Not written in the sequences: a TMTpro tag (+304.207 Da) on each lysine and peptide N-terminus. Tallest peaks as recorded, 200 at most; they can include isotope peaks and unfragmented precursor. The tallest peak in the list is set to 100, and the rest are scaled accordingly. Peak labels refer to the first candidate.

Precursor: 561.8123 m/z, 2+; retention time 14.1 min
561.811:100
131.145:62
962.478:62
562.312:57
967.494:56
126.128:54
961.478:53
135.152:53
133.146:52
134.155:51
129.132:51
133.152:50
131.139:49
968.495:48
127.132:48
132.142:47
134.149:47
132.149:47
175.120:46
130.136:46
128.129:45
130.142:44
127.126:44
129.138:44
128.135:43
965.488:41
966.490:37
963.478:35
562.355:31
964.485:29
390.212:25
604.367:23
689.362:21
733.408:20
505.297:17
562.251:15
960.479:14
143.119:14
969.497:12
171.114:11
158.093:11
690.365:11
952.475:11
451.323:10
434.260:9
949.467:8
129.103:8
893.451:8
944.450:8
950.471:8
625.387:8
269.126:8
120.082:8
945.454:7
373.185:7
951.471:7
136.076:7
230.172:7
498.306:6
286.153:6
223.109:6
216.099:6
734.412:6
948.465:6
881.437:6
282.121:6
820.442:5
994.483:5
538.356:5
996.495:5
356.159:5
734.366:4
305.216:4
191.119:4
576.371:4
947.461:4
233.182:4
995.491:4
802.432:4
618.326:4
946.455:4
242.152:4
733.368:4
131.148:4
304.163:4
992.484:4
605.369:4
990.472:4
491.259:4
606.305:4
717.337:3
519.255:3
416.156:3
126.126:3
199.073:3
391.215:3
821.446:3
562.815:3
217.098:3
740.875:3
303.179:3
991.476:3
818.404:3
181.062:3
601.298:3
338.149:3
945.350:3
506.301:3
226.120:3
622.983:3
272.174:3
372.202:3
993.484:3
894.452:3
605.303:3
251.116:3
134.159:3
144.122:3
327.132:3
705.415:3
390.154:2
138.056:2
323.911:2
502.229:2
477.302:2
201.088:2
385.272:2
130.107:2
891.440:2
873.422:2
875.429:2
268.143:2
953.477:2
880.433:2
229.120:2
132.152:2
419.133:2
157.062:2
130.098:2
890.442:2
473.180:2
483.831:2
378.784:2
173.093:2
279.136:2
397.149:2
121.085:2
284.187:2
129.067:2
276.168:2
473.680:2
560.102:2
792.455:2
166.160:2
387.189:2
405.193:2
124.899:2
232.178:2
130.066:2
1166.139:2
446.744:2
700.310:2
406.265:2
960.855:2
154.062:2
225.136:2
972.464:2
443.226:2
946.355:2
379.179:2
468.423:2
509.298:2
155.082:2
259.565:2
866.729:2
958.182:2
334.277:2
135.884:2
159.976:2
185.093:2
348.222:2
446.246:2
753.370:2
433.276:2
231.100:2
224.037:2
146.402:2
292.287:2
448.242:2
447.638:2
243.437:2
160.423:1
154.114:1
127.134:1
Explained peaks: 175.120 [y1 +R], 303.179 [y2 +Q], 390.212 [y3 +S], 519.255 [y4 +E], 618.326 [y5 +V], 689.362 [y6 +A], 434.260 [b1 +E], 505.297 [b2 +A], 604.367 [b3 +V], 733.408 [b4 +E], 820.442 [b5 +S], 158.093 [y1-NH3], 286.153 [y2-NH3], 372.202 [y3-H2O], 373.185 [y3-NH3], 502.229 [y4-NH3], 601.298 [y5-NH3], 802.432 [b5-H2O], 406.265 [a1], 477.302 [a2], 576.371 [a3], 705.415 [a4], 561.811 [prec^2], 387.189 [internal-AVES], 305.216 [cleaved tag], 126.126 [tag reporter], 126.128 [tag reporter], 127.126 [tag reporter], 127.132 [tag reporter], 127.134 [tag reporter], 128.129 [tag reporter], 128.135 [tag reporter], 129.132 [tag reporter], 129.138 [tag reporter], 130.136 [tag reporter], 130.142 [tag reporter], 131.139 [tag reporter], 131.145 [tag reporter], 131.148 [tag reporter], 132.142 [tag reporter], 132.149 [tag reporter], 132.152 [tag reporter], 133.146 [tag reporter], 133.152 [tag reporter], 134.149 [tag reporter], 134.155 [tag reporter], 134.159 [tag reporter], 135.152 [tag reporter], 391.215 [y3 M+1], 506.301 [b2 M+1], 562.312 [prec^2 M+1], 562.815 [prec^2 M+2], 605.369 [b3 M+1], 690.365 [y6 M+1], 734.412 [b4 M+1], 821.446 [b5 M+1]
Ranking:
* EAVESQR (prob. 99%)
Modifications: only the fixed ones
Calculated mass: 1121.6001 Da
Precursor error: +8.8 ppm
Intensity explained: 60%
Bond coverage: 6 of 6
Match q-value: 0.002
From protein: Alpha-taxilin (Txlna, Q6PAM1)
Residues: 365-371
Taxon: Mus musculus
Order not fixed by the main ion series: none

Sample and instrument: The sample was prepared from Mus musculus. The study examines how protein solubility changes in the mouse hippocampus during aging, profiling soluble and insoluble protein fractions. Samples from different ages and fractions were labelled with 18-plex TMT, pooled, and fractionated by basic pH reverse phase chromatography, so each run holds all conditions. Sample details: run type: fraction series; material: hippocampus; fraction: 12. The peptides come from proteins digested with trypsin. Spectra were recorded on Orbitrap Exploris 480 using HCD fragmentation.